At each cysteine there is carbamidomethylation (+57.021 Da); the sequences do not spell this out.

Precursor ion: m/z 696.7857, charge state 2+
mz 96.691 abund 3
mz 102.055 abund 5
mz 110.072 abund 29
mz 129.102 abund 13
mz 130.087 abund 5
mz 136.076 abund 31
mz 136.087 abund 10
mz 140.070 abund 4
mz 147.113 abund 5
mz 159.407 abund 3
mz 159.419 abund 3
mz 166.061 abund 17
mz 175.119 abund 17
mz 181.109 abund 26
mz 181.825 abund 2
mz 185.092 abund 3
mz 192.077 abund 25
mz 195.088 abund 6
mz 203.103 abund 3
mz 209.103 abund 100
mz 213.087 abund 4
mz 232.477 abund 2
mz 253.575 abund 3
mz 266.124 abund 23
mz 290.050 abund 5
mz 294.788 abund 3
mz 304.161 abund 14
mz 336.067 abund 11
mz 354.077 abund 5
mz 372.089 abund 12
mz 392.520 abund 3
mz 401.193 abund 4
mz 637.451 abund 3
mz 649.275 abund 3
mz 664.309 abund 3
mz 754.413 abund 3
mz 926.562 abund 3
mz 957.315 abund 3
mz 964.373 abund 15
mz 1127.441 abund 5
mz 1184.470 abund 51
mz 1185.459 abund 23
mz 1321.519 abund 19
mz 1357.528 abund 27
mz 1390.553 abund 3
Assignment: AHGYGEESEEER - high, 99%
Chemical formula: C56H81N17O25
Theoretical neutral mass: 1391.5590 Da
Precursor error: -1.5 ppm
Cleavages seen: 7 of 11
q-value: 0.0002
Protein: Secretogranin-1 (CHGB, P05060)
Protein positions: 398-409
Specificity: one end was not made by the enzyme
Order taken from the database: G5-E7, S8-E10
Ions assigned: {"102.06": "imm(E)", "110.07": "imm(H)", "136.08": "imm(Y)", "175.12": "y1", "181.11": "a2", "195.09": "int(HG)", "209.10": "b2", "266.12": "b3", "304.16": "y2", "649.28": "y5", "964.37": "y8", "1127.44": "y9", "1184.47": "y10", "1321.52": "y11"}

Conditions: Sample origin: Homo sapiens. Conditions of this sample: material: cerebrospinal fluid. The sample was digested using trypsin. Acquisition instrument: Q Exactive. Fragments with a clear isotope pattern were recalculated as singly charged ions.